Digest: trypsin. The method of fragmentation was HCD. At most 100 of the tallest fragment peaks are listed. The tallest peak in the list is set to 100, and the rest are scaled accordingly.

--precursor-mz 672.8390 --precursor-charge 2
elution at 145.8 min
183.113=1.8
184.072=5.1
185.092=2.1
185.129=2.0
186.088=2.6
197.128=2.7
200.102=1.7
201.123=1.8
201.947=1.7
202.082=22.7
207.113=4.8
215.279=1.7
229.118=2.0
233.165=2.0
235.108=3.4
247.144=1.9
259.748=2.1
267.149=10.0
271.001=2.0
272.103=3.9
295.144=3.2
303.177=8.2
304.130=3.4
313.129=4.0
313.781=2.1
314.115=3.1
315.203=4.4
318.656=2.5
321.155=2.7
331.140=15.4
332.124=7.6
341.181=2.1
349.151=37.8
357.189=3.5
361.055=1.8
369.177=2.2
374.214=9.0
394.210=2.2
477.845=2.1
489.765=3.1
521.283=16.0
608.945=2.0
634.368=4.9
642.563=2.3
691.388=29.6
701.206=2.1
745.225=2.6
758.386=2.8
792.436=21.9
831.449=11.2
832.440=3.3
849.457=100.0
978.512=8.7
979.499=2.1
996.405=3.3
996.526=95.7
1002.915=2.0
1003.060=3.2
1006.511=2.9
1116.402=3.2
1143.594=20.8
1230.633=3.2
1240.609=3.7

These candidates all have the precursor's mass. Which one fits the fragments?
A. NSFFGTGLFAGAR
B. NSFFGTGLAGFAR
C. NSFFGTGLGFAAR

NSFFGTGLFAGAR, labeled A.

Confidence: confident
Annotation: 184.072 -> b2-H2O, 200.102 -> AGA internal, 202.082 -> b2, 207.113 -> SF-CO internal, 235.108 -> SF internal, 267.149 -> FF-CO internal, 295.144 -> FF internal, 303.177 -> y3, 321.155 -> a3, 331.140 -> b3-H2O, 332.124 -> b3-NH3, 349.151 -> b3, 357.189 -> y4-NH3, 374.214 -> y4, 489.765 -> y10-H2O²⁺, 521.283 -> y5, 634.368 -> y6, 691.388 -> y7, 792.436 -> y8, 831.449 -> y9-H2O, 849.457 -> y9, 978.512 -> y10-H2O, 979.499 -> y10-NH3, 996.526 -> y10, 1143.594 -> y11, 1230.633 -> y12